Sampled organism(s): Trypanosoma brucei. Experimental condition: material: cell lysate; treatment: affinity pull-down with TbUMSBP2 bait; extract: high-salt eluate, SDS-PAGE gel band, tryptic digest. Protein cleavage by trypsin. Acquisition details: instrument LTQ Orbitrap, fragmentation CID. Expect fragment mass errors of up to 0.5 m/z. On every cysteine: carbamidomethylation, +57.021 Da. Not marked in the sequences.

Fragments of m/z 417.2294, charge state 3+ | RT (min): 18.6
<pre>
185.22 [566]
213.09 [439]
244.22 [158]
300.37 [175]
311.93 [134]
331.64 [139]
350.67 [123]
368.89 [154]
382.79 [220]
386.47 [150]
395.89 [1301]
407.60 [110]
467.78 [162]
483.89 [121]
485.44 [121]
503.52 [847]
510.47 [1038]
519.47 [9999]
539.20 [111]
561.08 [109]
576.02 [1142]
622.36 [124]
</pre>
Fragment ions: y9^2 = 519.47 | y10^2 = 576.02 | y9-18^2 = 510.47 | b9^2 = 503.52 | b2 = 213.09
Proposed peptide: VIAEHFHATPK, 0.99
Formula: C58H88N16O15 | Monoisotopic mass: 1248.6615 Da | Cleavages seen: 3 of 10 | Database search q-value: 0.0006 | Source protein: Cytosolic nonspecific dipeptidase, putative (Tb10.389.1480, Q389B7)